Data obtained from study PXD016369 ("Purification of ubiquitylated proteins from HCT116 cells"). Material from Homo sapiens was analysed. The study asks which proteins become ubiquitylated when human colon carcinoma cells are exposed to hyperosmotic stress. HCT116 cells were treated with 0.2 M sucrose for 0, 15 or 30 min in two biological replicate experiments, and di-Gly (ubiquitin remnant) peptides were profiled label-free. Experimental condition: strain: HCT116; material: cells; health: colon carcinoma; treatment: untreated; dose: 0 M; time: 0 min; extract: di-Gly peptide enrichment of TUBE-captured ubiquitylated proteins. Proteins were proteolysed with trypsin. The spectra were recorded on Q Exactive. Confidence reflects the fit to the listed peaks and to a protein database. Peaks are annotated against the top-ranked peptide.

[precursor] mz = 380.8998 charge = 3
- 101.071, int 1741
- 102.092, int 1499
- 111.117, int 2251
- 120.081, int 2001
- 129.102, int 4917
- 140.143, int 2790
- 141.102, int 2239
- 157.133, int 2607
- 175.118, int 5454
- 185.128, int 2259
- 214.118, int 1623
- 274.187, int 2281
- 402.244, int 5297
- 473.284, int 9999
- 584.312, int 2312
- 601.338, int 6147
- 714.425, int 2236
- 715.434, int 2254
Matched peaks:
mz,ion
175.118,y1+
274.187,y2+
402.244,y3+
473.284,y4+
601.338,y5+
714.425,y6+
185.128,b2+
584.312,y5-NH3+
157.133,a2+
101.071,Q immonium
Leading candidate: LAK(+114.04)LQAQVR (prob. 99%)
Calculated mass: 1139.6775 Da
Precursor error: +0.1 ppm
Explained intensity: 67%
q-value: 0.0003